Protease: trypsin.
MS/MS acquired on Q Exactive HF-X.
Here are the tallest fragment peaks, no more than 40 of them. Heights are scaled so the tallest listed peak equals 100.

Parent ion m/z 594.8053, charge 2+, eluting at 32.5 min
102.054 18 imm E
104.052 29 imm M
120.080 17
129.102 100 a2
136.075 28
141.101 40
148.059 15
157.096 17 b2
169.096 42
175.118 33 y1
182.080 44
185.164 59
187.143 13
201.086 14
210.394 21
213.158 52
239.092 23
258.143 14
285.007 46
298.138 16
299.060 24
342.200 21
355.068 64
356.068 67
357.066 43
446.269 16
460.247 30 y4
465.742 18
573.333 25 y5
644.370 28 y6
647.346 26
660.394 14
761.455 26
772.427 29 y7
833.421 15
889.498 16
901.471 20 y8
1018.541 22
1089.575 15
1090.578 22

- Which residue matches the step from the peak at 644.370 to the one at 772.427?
  A gap of 128.057 fits glutamine (Q), residue mass 128.059.

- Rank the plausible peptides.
  GVMEQAISTPR (99%)

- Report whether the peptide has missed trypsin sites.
  The peptide contains none.

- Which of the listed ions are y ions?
  y1, y4, y5, y6, y7 and y8.

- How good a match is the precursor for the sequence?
  With a calculated m/z of 594.8057, the error comes to -0.7 ppm.